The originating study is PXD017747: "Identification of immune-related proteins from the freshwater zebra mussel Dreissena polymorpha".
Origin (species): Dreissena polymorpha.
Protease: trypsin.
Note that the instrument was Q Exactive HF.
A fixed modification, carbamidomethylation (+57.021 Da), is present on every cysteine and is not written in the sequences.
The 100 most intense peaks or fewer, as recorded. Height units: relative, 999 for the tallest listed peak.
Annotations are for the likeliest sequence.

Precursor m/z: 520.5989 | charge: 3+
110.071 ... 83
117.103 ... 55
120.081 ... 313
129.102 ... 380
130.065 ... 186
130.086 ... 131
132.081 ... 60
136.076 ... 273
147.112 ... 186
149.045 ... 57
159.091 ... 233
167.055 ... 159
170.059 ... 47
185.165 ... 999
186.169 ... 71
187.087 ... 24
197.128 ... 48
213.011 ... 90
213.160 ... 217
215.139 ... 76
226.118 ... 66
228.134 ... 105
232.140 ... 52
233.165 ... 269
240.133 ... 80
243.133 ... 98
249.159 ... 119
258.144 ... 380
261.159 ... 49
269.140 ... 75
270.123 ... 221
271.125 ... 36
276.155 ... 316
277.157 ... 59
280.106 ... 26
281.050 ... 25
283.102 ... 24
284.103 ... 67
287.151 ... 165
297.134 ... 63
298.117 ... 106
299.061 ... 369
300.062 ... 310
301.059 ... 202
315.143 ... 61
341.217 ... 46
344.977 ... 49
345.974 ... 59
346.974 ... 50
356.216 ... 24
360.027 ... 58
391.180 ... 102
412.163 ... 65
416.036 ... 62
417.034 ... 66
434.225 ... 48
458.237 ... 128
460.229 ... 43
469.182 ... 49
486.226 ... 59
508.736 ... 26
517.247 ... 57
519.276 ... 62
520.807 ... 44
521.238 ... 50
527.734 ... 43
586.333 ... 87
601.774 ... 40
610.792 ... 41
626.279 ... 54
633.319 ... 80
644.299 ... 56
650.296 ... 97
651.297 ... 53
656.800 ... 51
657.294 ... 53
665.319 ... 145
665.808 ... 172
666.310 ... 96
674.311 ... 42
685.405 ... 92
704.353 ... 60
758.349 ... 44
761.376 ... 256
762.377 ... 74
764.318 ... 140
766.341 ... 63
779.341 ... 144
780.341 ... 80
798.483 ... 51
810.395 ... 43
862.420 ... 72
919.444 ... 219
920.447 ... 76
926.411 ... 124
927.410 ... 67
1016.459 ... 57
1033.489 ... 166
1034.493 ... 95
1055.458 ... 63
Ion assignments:
129.102: y1-18
130.065: y2-17^2
130.086: y1-17
147.112: y1
159.091: imm(W)
185.165: a2
186.169: a2 M+1
187.087: y3-18^2
213.160: b2
258.144: y2-18
276.155: y2
277.157: y2 M+1
341.217: b3
391.180: y3
460.229: y9^2
508.736: y10-17^2
517.247: y10^2
601.774: y11-17^2
633.319: y5
665.319: y12-18^2
665.808: y12-17^2
666.310: y12-17^2 M+1
674.311: y12^2
704.353: y6
761.376: y7
762.377: y7 M+1
862.420: y8
919.444: y9
920.447: y9 M+1
1016.459: y10-17
1033.489: y10
1034.493: y10 M+1
Peptide: LVQWNGTGANKDEK
Reliability: confident
Mods: none
Chemical formula: C67H106N20O23
Monoisotopic mass: 1558.7740 Da
Mass error: +0.6 ppm
Bonds covered: 11 of 13
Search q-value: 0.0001
Neutral mass: 1558.775 Da
Residues the ladder does not order: L1-V2, N10-K11